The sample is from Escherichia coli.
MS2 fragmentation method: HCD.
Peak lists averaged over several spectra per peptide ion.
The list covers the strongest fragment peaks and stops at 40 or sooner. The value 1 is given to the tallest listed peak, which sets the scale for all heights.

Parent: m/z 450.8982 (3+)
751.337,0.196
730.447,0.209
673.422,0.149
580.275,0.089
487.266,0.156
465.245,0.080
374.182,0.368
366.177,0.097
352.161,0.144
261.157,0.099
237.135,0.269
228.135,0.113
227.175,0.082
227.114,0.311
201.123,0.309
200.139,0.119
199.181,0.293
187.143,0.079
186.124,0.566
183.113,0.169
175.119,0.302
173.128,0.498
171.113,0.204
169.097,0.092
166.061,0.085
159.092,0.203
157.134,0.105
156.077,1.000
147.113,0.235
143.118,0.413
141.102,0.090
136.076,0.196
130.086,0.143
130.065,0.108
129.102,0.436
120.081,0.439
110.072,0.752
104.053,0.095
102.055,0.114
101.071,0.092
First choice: VHDLDGNLIFAH
Conf.: very strong, 99%
Calculated monoisotopic mass: 1349.6728 Da
Explained intensity: 48%
Backbone bonds with an ion: 9 of 11
Interpreted peaks: y(1) = 156.077, y(2) = 227.114, y(3) = 374.182, y(4) = 487.266, b(2) = 237.135, b(3) = 352.161, b(4) = 465.245, b(5) = 580.275, b(7) = 751.337, int(LI-28) = 199.181, int(NL-28) = 200.139, int(LI) = 227.175, int(NL) = 228.135, int(IF) = 261.157, int(HDL) = 366.177, immonium H = 110.072, immonium F = 120.081